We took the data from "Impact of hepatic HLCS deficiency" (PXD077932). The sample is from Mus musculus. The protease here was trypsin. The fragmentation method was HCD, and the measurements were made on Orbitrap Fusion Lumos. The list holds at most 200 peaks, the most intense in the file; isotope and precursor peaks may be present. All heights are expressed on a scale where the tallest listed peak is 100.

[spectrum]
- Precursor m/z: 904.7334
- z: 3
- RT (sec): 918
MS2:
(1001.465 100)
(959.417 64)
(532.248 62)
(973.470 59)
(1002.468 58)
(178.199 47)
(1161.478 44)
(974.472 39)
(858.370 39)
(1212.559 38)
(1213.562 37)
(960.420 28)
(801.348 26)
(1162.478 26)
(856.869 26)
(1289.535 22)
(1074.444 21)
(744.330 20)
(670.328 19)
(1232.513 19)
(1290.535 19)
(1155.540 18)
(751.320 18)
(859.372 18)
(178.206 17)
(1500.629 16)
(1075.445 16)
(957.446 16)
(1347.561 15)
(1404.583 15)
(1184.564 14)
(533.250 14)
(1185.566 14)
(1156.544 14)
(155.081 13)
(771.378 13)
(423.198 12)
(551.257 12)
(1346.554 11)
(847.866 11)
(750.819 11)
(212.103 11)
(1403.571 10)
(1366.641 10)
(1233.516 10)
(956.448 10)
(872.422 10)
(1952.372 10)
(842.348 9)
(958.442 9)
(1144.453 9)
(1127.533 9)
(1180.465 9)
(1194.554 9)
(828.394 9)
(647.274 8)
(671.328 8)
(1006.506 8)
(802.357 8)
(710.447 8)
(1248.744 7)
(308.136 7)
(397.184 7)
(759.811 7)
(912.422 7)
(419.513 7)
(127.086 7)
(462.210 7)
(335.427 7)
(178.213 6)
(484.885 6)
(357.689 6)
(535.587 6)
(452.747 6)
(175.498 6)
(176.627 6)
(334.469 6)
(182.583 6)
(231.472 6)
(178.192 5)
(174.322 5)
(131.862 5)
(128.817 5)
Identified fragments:
y6	532.248
y7 +D	647.274
y8 +P	744.330
y9 +G	801.348
y10 +G	858.370
y11 +T	959.417
y12 +D	1074.444
y13 +S	1161.478
y14 +A	1232.513
y15 +G	1289.535
y16 +G	1346.554
y17 +G	1403.571
y18 +P	1500.629
y18^2	750.819
b5	670.328
b6 +T	771.378
b7 +T	872.422
b8 +E	1001.465
b10 +PG	1155.540
b11 +G	1212.559
b13 +PG	1366.641
y13-NH3	1144.453
b11-H2O	1194.554
a8	973.470
a11	1184.564
internal PG-CO	127.086
internal PG	155.081
internal PGG	212.103
internal PGGPGG	423.198
y6 M+1	533.250
b5 M+1	671.328
y18^2 M+1	751.320
y9 M+1	802.357
y10 M+1	859.372
y11 M+1	960.420
a8 M+1	974.472
b8 M+1	1002.468
y12 M+1	1075.445
b10 M+1	1156.544
y13 M+1	1162.478
a11 M+1	1185.566
b11 M+1	1213.562
y14 M+1	1233.516
y15 M+1	1290.535
y16 M+1	1347.561
y17 M+1	1404.583
Proposed peptides:
* RQQQETTEPGGPGGGASDTGGPDGGGGER	firm
Matched intensity: 76%; Backbone bonds with an ion: 18 of 28; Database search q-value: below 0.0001; Protein match: E3 ubiquitin-protein ligase RING1 (Ring1, O35730); Position in protein: 308-336; Residues whose order the peaks leave open: R1-E5, P9-G10, G24-R29